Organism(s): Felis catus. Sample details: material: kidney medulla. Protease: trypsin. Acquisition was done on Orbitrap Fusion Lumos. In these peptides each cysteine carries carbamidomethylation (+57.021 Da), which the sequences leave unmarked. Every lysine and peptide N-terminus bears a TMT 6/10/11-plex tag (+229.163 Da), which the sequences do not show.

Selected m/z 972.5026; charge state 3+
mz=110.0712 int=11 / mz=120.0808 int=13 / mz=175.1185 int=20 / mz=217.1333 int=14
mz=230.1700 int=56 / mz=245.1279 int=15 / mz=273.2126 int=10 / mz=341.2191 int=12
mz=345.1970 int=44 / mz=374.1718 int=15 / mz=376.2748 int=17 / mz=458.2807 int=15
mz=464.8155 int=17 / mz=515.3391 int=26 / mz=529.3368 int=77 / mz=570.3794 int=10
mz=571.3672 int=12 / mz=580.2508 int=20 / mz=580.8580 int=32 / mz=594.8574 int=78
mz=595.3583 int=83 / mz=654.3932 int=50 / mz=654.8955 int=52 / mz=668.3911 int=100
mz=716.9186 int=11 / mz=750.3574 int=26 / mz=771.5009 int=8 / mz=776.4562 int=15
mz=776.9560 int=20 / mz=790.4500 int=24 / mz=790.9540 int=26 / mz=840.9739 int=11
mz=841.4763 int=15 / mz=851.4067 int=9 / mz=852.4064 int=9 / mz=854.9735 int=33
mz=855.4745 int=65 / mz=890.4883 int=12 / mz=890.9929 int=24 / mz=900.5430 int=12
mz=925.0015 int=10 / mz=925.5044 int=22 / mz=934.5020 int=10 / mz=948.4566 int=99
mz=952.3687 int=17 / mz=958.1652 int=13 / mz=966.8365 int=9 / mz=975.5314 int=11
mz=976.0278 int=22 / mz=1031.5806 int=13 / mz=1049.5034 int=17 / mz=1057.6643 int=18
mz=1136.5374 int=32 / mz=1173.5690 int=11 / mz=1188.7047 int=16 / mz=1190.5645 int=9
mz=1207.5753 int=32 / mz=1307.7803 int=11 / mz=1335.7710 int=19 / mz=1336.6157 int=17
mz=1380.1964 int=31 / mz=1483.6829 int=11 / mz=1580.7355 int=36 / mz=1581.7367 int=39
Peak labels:
175.1185: y(1) +R
580.2508: y(5)
750.3574: y(7) +GI
851.4067: y(8) +T
948.4566: y(9) +P
1049.5034: y(10) +T
1136.5374: y(11) +S
1207.5753: y(12) +A
1336.6157: y(13) +E
1483.6829: y(14) +F
1580.7355: y(15) +P
345.1970: b(1) +D
458.2807: b(2) +I
571.3672: b(3) +L
464.8155: b(4)²⁺ +K
1057.6643: b(5) +E
529.3368: b(5)²⁺
1188.7047: b(6) +M
594.8574: b(6)²⁺
1335.7710: b(7) +F
668.3911: b(7)²⁺
716.9186: b(8)²⁺ +P
790.4500: b(9)²⁺ +F
854.9735: b(10)²⁺ +E
890.4883: b(11)²⁺ +A
925.0015: b(12)-H2O²⁺
975.5314: b(13)-H2O²⁺
1307.7803: a(7)
966.8365: parent-NH3³⁺
217.1333: FP-CO internal
245.1279: FP internal
374.1718: PFE internal
120.0808: immonium F
230.1700: intact tag
595.3583: b(6)²⁺ M+1
790.9540: b(9)²⁺ M+1
852.4064: y(8) M+1
855.4745: b(10)²⁺ M+1
890.9929: b(11)²⁺ M+1
925.5044: b(12)-H2O²⁺ M+1
976.0278: b(13)-H2O²⁺ M+1
1581.7367: y(15) M+1
First choice: DILKEMFPFEASTPTGISASCR
Conf.: 0.99
Modified residues: only the fixed ones
Formula: C123[13C]8H209N29[15N]2O39S2
Theoretical neutral mass: 2914.4974 Da
Precursor error: -3.9 ppm
Share of listed intensity explained: 76%
From protein: Thymopoietin (TMPO, A0ABI7Z763)
Protein positions: 311-332
Taxon: Felis catus